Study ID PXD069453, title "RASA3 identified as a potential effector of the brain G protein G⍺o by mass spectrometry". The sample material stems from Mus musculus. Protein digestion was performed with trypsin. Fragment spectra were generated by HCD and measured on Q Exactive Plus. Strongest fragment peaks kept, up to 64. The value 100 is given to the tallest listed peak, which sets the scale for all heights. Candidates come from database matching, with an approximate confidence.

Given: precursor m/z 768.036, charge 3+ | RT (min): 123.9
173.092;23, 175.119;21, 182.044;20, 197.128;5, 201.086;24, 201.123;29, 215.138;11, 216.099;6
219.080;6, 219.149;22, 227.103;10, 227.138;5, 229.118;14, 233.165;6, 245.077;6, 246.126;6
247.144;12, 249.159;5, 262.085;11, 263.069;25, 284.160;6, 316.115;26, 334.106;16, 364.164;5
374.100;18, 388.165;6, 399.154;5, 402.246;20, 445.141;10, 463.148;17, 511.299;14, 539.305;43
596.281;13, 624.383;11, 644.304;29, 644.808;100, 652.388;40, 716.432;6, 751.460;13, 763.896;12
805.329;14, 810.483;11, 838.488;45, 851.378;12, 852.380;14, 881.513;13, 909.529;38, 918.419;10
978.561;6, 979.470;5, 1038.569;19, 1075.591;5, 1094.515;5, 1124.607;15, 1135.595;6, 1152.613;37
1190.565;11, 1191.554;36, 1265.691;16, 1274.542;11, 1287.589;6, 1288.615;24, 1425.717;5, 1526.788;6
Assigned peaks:
mz,ion
175.119,y1
402.246,y3
539.305,y4
652.388,y5
751.460,y6
838.488,y7
909.529,y8
1038.569,y9
1152.613,y10
1265.691,y11
1425.717,y12
1526.788,y13
763.896,y13 2+
201.086,b2
316.115,b3
463.148,b4
1135.595,y10-NH3
399.154,b4-CH4SO
445.141,b4-H2O
173.092,a2
197.128,int. LT-H2O
215.138,int. LT
219.080,int. M[Oxidation]A
245.077,int. ED
262.085,int. TC[Carbamidomethyl]
263.069,int. DM[Oxidation]
334.106,int. DM[Oxidation]A
388.165,int. C[Carbamidomethyl]LN
Top hit: AEDM[Oxidation]AELTC[Carbamidomethyl]LNEASVLHNLR (prob. 90%)
Modifications: oxidation on M4 and carbamidomethylation on C9 | Calculated monoisotopic mass: 2301.0729 Da | Cleavages seen: 15 of 19 | From protein: Myosin-14 (Myh14, Q6URW6) | Position in protein: 103-122 | Organism: Mus musculus | Measured neutral mass: 2301.086 Da | Residues whose order the peaks leave open: A1-E2, A5-L7, N18-L19